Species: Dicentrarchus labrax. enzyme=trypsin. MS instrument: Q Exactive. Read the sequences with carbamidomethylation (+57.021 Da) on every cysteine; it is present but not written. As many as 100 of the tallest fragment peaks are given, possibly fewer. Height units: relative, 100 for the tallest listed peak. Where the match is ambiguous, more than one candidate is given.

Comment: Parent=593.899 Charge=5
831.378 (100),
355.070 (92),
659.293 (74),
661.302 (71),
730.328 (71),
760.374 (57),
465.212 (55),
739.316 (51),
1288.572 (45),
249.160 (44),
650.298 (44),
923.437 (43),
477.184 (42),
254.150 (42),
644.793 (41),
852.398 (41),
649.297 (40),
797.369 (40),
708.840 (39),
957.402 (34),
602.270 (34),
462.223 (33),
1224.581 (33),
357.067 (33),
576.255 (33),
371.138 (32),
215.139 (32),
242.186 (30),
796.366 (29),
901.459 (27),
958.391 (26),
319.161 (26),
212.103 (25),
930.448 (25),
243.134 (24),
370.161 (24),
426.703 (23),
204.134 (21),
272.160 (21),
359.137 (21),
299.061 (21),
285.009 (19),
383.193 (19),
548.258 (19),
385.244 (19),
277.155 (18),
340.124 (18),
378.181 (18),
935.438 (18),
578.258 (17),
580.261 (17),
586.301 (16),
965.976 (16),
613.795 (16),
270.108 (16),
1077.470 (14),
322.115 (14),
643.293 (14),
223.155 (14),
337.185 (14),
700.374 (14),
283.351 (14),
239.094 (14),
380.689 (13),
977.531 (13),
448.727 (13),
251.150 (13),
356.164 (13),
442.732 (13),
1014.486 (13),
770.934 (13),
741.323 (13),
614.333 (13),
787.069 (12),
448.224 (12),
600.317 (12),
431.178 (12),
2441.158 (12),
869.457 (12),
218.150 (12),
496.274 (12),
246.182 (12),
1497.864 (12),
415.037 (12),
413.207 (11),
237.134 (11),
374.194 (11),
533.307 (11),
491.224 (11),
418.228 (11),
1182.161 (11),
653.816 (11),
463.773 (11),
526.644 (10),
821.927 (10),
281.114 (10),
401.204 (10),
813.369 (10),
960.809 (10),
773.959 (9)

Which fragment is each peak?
[(218.150, "y2"), (254.150, "b3-H2O"), (272.160, "b3"), (322.115, "internal SDH-H2O"), (340.124, "internal SDH"), (359.137, "internal PNM(+15.99)"), (374.194, "internal HHV"), (378.181, "y3"), (380.689, "b7(2+)"), (385.244, "internal GTLL"), (401.204, "internal LEGT"), (462.223, "b8(2+)"), (465.212, "y4"), (477.184, "internal SDHH"), (602.270, "y5"), (643.293, "b6-H2O"), (644.793, "y12(2+)"), (659.293, "y6"), (661.302, "b6"), (708.840, "y13(2+)"), (730.328, "y7"), (760.374, "b7"), (813.369, "y8-H2O"), (821.927, "y15(2+)"), (831.378, "y8"), (923.437, "b8"), (930.448, "y9"), (1224.581, "y12-CH4SO"), (1288.572, "y12")]

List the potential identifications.
1. ALSDHHVYLEGTLLKPNM(+15.99)VTAGHSCAK (99%)

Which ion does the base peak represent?
For m/z 831.378, the assignment is y8: the last 8 residues (TAGHSCAK), charge 1+.

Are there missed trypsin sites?
None present.

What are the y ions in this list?
y2, y3, y4, y5, y6, y7, y8, y9, y12, y13 and y15.